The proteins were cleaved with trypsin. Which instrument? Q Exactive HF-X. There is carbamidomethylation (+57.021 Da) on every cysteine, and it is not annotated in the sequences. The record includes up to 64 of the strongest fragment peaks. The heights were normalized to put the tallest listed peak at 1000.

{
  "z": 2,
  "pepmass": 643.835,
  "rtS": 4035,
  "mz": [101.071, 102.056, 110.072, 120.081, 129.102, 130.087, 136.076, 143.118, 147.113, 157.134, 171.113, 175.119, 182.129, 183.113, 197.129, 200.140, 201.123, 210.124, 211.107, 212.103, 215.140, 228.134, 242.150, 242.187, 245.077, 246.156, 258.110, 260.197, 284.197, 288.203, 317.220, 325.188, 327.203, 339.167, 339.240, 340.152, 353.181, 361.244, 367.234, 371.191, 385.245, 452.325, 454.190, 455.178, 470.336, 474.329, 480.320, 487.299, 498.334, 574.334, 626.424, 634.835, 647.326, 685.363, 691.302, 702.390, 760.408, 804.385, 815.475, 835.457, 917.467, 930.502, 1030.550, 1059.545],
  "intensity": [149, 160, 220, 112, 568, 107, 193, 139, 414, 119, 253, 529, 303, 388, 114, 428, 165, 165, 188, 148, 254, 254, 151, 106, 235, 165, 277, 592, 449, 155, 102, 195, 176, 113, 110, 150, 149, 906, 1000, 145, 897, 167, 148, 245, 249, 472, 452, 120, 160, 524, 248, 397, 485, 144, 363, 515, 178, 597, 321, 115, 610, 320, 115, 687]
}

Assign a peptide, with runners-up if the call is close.
QVEDLQSQLAR
Assignment confidence: 0.99

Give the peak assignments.
- 101.071: a1+
- 102.056: immonium E
- 175.119: y1+
- 200.140: a2+
- 210.124: b2-H2O+
- 211.107: b2-NH3+
- 228.134: b2+
- 246.156: y2+
- 339.167: b3-H2O+
- 340.152: b3-NH3+
- 454.190: b4-H2O+
- 455.178: b4-NH3+
- 487.299: y4+
- 574.334: y5+
- 634.835: precursor-H2O++
- 685.363: y6-NH3+
- 702.390: y6+
- 815.475: y7+
- 930.502: y8+
- 1059.545: y9+